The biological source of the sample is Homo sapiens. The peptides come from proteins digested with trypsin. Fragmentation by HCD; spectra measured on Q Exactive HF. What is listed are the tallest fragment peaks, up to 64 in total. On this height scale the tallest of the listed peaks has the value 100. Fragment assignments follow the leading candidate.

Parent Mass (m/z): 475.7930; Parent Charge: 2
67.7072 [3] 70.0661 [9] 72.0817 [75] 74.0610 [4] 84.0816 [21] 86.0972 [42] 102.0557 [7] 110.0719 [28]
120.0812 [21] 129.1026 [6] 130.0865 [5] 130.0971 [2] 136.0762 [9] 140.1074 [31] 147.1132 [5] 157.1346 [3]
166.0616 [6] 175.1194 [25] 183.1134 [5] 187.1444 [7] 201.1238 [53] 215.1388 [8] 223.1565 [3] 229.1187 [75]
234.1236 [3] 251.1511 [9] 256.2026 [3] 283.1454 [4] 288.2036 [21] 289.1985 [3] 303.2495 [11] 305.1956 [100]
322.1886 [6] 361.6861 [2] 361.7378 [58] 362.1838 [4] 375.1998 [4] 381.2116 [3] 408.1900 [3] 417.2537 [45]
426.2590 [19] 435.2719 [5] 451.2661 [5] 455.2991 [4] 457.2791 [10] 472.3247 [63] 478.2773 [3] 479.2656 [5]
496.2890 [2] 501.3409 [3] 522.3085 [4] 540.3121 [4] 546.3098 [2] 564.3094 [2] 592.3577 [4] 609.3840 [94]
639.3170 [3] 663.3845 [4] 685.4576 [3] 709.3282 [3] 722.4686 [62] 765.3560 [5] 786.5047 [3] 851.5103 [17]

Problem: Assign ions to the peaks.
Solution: y1 +R = 175.12, y2 +L = 288.20, y3 +K(prop) = 472.32, y4 +H = 609.38, y4 2+ = 305.20, y5 +I = 722.47, y5 2+ = 361.74, y6 +E = 851.51, y6 2+ = 426.26, b2 +VE = 229.12, b4 +IH = 479.27, b5 +K(prop) = 663.38, y3-NH3 = 455.30, y4-NH3 = 592.36, y6-H2O 2+ = 417.25, a2 = 201.12, a4 = 451.27, internal IH-CO = 223.16, internal IH = 251.15, internal HK(prop) = 322.19, internal IHK(prop) = 435.27, imm V = 72.08, imm L/I = 86.10, imm E = 102.06, imm H = 110.07

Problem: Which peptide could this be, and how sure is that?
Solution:
- VEIHK(prop)LR | probable, 90%

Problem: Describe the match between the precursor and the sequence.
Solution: By calculation the m/z is 475.7927, which means an error of +0.6 ppm.

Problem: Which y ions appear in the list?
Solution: y1, y2, y3, y4, y5 and y6.

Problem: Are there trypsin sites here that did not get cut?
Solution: No.

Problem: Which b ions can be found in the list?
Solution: b2, b4 and b5.